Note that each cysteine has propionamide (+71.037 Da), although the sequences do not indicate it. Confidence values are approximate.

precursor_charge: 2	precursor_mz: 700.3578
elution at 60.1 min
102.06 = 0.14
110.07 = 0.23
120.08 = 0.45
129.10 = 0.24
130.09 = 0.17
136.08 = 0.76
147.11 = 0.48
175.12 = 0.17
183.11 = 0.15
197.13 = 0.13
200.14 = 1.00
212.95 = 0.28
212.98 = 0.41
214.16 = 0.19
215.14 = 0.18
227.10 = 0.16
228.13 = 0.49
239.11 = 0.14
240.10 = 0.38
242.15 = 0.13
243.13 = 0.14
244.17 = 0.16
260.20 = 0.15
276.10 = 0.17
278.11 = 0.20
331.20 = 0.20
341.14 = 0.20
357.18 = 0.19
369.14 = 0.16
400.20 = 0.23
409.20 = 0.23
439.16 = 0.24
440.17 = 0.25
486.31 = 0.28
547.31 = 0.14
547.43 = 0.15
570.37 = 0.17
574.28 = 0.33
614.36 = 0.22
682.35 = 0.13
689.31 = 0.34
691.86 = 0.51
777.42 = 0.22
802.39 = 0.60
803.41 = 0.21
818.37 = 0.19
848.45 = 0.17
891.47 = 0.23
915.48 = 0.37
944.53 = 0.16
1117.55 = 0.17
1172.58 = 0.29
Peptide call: NLEQILN(deam)GGESPK
ID confidence: almost certain, 99%
Other possibilities: none close
Elemental formula: C59H98N16O23
Bond coverage: 9 of 12
Taxon: Bos taurus
Observed mass: 1398.701 Da
Order taken from the database: N1-L2, G8-E10
Fragment matches:
y1: 147.11
y2: 244.17
y3: 331.20
y6: 574.28
y7: 689.31
y8: 802.39
y9: 915.48
y11: 1172.58
b2: 228.13
b3: 357.18
y1-18: 129.10
y1-17: 130.09
a2: 200.14
E immonium: 102.06

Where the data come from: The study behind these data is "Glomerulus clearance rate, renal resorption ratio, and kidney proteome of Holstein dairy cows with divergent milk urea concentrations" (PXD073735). Sample: Bos taurus. Sample details: strain: German Holstein; material: kidney cortex and medulla; medium: total mixed ration, 15% crude protein. The proteins had been digested by trypsin. Tandem mass spectra were obtained on Q Exactive HF.